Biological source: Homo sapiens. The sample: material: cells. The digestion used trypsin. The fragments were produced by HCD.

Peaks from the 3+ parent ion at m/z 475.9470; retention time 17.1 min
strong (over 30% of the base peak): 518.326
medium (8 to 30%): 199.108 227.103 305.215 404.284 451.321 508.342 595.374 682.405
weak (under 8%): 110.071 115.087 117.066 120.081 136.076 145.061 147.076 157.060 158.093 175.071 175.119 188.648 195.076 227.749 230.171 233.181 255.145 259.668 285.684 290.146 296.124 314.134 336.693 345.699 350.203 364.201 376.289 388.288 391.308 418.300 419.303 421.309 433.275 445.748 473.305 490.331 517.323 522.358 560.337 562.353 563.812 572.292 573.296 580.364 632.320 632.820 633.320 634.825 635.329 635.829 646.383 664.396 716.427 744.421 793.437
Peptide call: (tmtpro)-VNPESSGK(tmtpro)
Confidence: near certain, 99%
PTMs: a TMTpro tag on the N-terminus and a TMTpro tag on K8; Calculated monoisotopic mass: 1424.8120 Da; Bond coverage: 6 of 7; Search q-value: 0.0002; Source protein: G protein-regulated inducer of neurite outgrowth 1 (GPRIN1, Q7Z2K8); Location: 479-486; Neutral mass: 1424.819 Da
Peak annotations:
ion	m/z
b2	518.326
b1	404.284
y2	508.342
y4	682.405
y1	451.321
y3	595.374
cleaved tag	305.215
int(PE)	227.103
int(PE-CO)	199.108
a1	376.289
a2	490.331
int(PES-H2O)	296.124
b4	744.421
int(SS-CO)	147.076
y5-H2O	793.437
int(SG)	145.061
int(SS)	175.071
int(PES)	314.134
y6-H2O 2+	445.748
a4	716.427
int(SG-CO)	117.066
y4-H2O	664.396
int(SS-H2O)	157.060